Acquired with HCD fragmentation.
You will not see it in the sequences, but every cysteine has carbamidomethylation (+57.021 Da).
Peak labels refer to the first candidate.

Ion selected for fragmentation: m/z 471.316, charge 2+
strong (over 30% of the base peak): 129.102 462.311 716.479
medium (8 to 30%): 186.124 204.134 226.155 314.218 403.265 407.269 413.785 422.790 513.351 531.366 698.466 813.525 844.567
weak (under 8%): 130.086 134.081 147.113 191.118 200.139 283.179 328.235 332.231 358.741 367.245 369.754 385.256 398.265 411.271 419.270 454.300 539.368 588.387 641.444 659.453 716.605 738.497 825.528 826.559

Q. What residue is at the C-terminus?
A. Residue: lysine (K).

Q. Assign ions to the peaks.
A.
147.113,y1 +K
204.134,y2 +G
332.231,y3 +K
403.265,y4 +A
531.366,y5 +K
659.453,y6 +K
716.479,y7 +G
358.741,y7²⁺
844.567,y8 +K
422.790,y8²⁺
226.155,b2 +PK
283.179,b3 +G
411.271,b4 +K
539.368,b5 +K
738.497,b7 +AK
369.754,b7²⁺
398.265,b8²⁺ +G
129.102,y1-H2O
130.086,y1-NH3
186.124,y2-H2O
314.218,y3-H2O
385.256,y4-H2O
462.311,p-H2O²⁺
200.139,internal-KA
328.235,internal-KKA

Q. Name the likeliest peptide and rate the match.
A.
#1 PKGKKAKGK (0.99)

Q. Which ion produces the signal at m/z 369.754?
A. Peak m/z 369.754 -> b7²⁺: the first 7 residues (PKGKKAK), charge 2+.

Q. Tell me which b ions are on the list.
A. b2, b3, b4, b5, b7 and b8.

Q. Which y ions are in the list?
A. y1, y2, y3, y4, y5, y6, y7 and y8.